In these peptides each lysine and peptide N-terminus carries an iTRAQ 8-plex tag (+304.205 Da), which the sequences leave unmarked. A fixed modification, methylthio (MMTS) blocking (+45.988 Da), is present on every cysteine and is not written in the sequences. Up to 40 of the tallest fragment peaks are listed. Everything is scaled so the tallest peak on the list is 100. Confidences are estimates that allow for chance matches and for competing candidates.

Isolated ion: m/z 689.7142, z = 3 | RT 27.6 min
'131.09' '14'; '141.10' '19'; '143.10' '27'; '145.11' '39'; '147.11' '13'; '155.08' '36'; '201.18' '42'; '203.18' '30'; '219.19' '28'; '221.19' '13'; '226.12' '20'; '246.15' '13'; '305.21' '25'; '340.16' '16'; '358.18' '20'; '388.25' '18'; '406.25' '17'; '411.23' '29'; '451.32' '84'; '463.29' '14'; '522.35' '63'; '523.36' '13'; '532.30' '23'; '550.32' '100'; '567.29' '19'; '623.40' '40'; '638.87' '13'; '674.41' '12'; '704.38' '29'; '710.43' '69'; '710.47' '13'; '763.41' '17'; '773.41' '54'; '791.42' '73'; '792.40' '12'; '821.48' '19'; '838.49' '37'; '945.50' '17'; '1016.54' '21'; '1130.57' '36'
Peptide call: TGSPGSPGAGGVQSTAK
Confidence: 99%
Modifications: only the fixed ones
Calculated mass: 2066.1218 Da
Precursor mass error: -0.5 ppm
Matched intensity: 67%
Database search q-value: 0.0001
Organism: Homo sapiens
Measured neutral mass: 2066.121 Da
What each peak is: 226.12 internal-PGA, 305.21 whole tag, 340.16 internal-PGAGG, 406.25 b1, 411.23 y5-NH3²⁺, 451.32 y1, 463.29 b2, 522.35 y2, 532.30 b3-H2O, 550.32 b3, 623.40 y3, 638.87 y11²⁺, 704.38 b5, 710.43 y4, 773.41 b6-H2O, 791.42 b6, 821.48 y5-NH3, 838.49 y5, 945.50 b8, 1016.54 b9, 1130.57 b11

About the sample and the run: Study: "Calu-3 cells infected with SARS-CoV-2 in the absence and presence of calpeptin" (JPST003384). Species sampled: Homo sapiens. Protease: trypsin. Run on TripleTOF 5600.